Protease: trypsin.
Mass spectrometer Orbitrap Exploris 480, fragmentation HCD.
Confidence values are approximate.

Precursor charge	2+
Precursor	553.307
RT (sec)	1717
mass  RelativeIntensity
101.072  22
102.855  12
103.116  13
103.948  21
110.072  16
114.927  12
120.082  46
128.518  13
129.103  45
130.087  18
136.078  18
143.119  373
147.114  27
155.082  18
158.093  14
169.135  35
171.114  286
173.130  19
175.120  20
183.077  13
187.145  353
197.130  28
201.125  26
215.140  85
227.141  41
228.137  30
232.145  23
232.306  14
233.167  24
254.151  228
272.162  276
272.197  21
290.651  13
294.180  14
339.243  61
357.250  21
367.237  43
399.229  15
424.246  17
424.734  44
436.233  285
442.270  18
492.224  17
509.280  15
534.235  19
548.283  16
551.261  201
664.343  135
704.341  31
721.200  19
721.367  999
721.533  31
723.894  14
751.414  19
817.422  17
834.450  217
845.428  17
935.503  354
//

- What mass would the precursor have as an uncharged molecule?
  Computed: 1104.599 Da. Method: (m/z − 1.00728) × 2.

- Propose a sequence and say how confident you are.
  AVTIGIN(+0.98)GFGR - 99%

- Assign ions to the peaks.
  - 120.08: immonium F
- 143.12: a2
- 158.09: y1-NH3
- 171.11: b2
- 173.13: int VT-CO
- 175.12: y1
- 187.15: int TI-CO
- 197.13: int TI-H2O
- 201.13: int VT
- 215.14: int TI
- 232.15: y2
- 254.15: b3-H2O
- 272.16: b3
- 367.24: b4-H2O
- 399.23: int IGIN(+0.98)
- 436.23: y4
- 442.27: b5
- 509.28: y10-NH3²⁺
- 534.24: y5-NH3
- 551.26: y5
- 664.34: y6
- 704.34: y7-NH3
- 721.37: y7
- 817.42: y8-NH3
- 834.45: y8
- 935.50: y9

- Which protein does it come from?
  Glyceraldehyde-3-phosphate dehydrogenase (gap, A0A4P6HKA0, Solidesulfovibrio carbinolicus), residues 2 to 12.